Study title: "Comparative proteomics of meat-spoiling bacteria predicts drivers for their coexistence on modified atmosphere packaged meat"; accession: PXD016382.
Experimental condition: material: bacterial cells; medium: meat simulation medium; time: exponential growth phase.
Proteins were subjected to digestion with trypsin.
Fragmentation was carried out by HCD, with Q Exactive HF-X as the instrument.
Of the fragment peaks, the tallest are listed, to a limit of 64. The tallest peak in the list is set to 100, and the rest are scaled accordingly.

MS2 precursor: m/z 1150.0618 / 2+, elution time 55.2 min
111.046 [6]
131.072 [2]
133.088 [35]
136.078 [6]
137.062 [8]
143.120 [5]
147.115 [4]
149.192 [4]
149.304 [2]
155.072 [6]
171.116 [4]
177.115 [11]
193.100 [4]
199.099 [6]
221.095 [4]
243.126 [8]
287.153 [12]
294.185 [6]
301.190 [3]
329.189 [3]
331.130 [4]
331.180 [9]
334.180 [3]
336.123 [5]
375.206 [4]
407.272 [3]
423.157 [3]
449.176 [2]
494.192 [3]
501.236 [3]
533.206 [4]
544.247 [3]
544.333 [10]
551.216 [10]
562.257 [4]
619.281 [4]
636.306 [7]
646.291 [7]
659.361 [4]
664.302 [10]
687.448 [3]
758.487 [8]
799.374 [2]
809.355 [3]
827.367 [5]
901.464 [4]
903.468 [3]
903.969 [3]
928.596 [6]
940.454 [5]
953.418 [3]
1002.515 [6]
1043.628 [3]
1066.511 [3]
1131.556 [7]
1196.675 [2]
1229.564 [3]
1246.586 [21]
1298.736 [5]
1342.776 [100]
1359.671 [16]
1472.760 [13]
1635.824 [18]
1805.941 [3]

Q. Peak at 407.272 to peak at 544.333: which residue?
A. The gap is 137.061, which matches histidine (H), residue mass 137.059.

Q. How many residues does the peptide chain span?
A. Residues: 20.

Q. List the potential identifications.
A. GYDSAGIYLIDETNQDHLFK
Match confidence: firm

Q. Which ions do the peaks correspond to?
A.
  136.078 immonium Y
  147.115 y1
  193.100 a2
  221.095 b2
  294.185 y2
  329.189 internal SAGI
  331.130 internal DSAG
  334.180 internal GIY
  336.123 b3
  407.272 y3
  423.157 b4
  494.192 b5
  533.206 b6-H2O
  544.333 y4
  551.216 b6
  636.306 a7
  646.291 b7-H2O
  659.361 y5
  664.302 b7
  799.374 a8
  809.355 b8-H2O
  827.367 b8
  901.464 y7
  903.468 y15++
  903.969 y15++ isotope
  940.454 b9
  1002.515 y8
  1131.556 y9
  1229.564 y10-NH3
  1246.586 y10
  1359.671 y11
  1472.760 y12
  1635.824 y13
  1805.941 y15